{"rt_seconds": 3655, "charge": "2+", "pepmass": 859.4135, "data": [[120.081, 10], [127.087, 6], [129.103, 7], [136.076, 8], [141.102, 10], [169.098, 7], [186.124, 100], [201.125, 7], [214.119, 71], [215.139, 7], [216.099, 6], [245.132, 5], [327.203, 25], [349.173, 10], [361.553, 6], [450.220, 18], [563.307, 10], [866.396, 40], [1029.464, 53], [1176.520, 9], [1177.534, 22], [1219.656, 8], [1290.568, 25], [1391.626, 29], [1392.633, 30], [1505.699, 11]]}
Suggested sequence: NVLTNFYGMDLTSDK (prob. 99%)
Formula: C75H116N18O26S; Mass error: +5.6 ppm; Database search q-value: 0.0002; Protein match: Small ribosomal subunit protein eS1 (rps3a, Q54ZW5); Precursor neutral mass: 1716.812 Da
Interpreted peaks: 349.173: y3, 450.220: y4, 563.307: y5, 866.396: y8, 1029.464: y9, 1176.520: y10, 1290.568: y11, 1391.626: y12, 214.119: b2, 327.203: b3, 129.103: y1-H2O, 186.124: a2, 215.139: internal LT, 216.099: internal TN, 120.081: immonium F, 136.076: immonium Y, 1392.633: y12 M+1

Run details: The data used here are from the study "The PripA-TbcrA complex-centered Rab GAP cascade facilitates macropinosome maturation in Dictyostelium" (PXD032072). Material from Dictyostelium discoideum was analysed. Cleaved with trypsin. Setup: Q Exactive, HCD.